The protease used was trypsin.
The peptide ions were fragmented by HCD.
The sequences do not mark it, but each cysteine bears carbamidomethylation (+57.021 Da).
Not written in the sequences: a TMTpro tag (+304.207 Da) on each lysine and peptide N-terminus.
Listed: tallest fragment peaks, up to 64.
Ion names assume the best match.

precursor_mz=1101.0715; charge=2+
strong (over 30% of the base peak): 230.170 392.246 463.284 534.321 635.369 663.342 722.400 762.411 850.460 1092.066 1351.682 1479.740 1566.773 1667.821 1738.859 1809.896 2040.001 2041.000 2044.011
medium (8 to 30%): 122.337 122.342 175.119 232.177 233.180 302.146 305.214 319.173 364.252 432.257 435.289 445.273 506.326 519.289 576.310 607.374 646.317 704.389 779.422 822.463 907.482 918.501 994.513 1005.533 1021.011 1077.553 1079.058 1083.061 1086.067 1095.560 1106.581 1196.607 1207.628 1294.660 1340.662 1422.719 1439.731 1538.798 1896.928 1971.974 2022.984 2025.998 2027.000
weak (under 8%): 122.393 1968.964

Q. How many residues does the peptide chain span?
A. Length: 22 residues.

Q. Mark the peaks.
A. b3 (534.321), b1 (392.246), precursor-H2O++ (1092.066), b2 (463.284), y18 (1566.773), y19 (1667.821), b4 (635.369), y15 (1351.682), y17 (1479.740), y7 (663.342), b7 (850.460), y20 (1738.859), b5 (722.400), y21 (1809.896), y8 (762.411), b6 (779.422), y1 (175.119), y11 (1005.533), tag ion (305.214), y12 (1106.581), y10 (918.501), y16 (1422.719), y6 (576.310), b14 (1439.731), y13 (1207.628), b9 (994.513), a3 (506.326), y14 (1294.660), b8 (907.482), a2 (435.289), y3 (319.173), b15 (1538.798), a1 (364.252), y4 (432.257), b10 (1095.560), b5-H2O (704.389), b13 (1340.662), a7 (822.463), y3-NH3 (302.146), b10-H2O (1077.553), a4 (607.374), b2-H2O (445.273), y5 (519.289), b11 (1196.607), y7-NH3 (646.317)

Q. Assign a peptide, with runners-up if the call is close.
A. SAATSGAGSTTSGVVSGSLGSR, probability 0.99

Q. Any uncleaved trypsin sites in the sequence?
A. No missed sites.